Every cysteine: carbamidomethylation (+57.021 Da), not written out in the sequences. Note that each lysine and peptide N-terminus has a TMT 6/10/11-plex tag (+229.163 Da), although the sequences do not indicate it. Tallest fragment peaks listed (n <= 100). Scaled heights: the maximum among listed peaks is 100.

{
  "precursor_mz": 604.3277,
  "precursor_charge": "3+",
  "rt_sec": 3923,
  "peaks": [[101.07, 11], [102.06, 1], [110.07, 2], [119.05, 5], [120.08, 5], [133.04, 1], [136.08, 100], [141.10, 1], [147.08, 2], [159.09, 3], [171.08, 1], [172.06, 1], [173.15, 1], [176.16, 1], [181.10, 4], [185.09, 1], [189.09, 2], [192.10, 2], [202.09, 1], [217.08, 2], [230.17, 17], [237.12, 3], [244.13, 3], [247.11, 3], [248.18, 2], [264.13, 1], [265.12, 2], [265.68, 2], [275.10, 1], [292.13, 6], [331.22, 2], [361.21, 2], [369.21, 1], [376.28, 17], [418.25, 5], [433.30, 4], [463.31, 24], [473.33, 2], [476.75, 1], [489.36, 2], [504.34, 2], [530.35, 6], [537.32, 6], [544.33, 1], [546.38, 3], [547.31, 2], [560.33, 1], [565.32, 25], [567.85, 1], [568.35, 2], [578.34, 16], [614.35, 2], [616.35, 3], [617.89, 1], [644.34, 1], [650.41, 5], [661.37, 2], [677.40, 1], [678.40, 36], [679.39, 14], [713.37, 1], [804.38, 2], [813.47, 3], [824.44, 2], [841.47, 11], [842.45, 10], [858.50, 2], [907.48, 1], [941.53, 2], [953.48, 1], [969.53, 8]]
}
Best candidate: TSFLYQYTDSK (firm)
Monoisotopic mass: 1809.9555 Da; Precursor error: +3.2 ppm; Cleavages seen: 10 of 10; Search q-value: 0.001; Neutral mass: 1809.961 Da; Stretches of unproven order: none
Peak assignments: [(101.07, "Q immonium"), (120.08, "F immonium"), (136.08, "Y immonium"), (189.09, "internal TD-CO"), (217.08, "internal TD"), (230.17, "intact tag"), (237.12, "internal YT-CO"), (247.11, "internal YT-H2O"), (264.13, "internal YQ-CO"), (265.12, "internal YT"), (292.13, "internal YQ"), (331.22, "b1"), (376.28, "y1"), (418.25, "b2"), (463.31, "y2"), (476.75, "y6-H2O²⁺"), (537.32, "a3"), (547.31, "b3-H2O"), (560.33, "y3-H2O"), (565.32, "b3"), (578.34, "y3"), (650.41, "a4"), (661.37, "y4-H2O"), (678.40, "b4"), (679.39, "y4"), (813.47, "a5"), (824.44, "y5-H2O"), (841.47, "b5"), (842.45, "y5"), (941.53, "a6"), (953.48, "y6-NH3"), (969.53, "b6")]

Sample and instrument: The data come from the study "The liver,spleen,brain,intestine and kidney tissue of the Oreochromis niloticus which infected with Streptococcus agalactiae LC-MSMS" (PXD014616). Organism(s): Oreochromis niloticus niloticus. Sample details: fraction: 5. Protease used: trypsin. How were the spectra acquired? On Q Exactive, using HCD.